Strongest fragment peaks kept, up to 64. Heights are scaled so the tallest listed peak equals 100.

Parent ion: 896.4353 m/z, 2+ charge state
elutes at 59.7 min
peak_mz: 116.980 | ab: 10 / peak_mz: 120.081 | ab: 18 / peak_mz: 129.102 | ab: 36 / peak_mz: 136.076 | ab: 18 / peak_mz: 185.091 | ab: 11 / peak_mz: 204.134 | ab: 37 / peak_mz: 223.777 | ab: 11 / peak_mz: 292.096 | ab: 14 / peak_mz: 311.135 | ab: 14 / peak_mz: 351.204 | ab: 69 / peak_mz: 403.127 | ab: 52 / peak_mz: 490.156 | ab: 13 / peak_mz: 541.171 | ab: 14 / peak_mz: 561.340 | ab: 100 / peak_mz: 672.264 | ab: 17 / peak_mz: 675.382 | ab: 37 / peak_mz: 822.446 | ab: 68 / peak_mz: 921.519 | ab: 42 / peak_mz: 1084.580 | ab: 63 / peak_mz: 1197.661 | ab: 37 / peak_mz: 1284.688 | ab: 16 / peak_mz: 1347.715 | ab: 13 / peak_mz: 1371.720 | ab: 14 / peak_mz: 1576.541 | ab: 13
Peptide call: ESGM(ox)SSLYVFNPIFGK
Confidence in the match: 99%
Modified residues: oxidation on M4
Formula: C82H122N18O25S
Precursor error: +0.6 ppm
Matched intensity: 86%
Cleavages seen: 10 of 15
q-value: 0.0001
Taxon: Homo sapiens
Neutral mass: 1790.856 Da
Order not shown by the fragments: E1-M4, P12-I13, G15-K16
Fragment ions: Imm-F 120.081; y1-H2O 129.102; Imm-Y 136.076; y2 204.134; internal-SGM(ox) 292.096; y3 351.204; b4-H2O 403.127; b5-H2O 490.156; y5 561.340; y6 675.382; y7 822.446; y8 921.519; y9 1084.580; y10 1197.661; y11 1284.688; y12 1371.720

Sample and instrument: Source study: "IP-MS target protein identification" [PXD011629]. Experimental condition: material: SDS-PAGE gel band of immunoprecipitate; treatment: immunoprecipitation with monoclonal antibody; extract: antibody pull-down, in-gel digest. Digestion enzyme: trypsin. Ion dissociation was performed by HCD.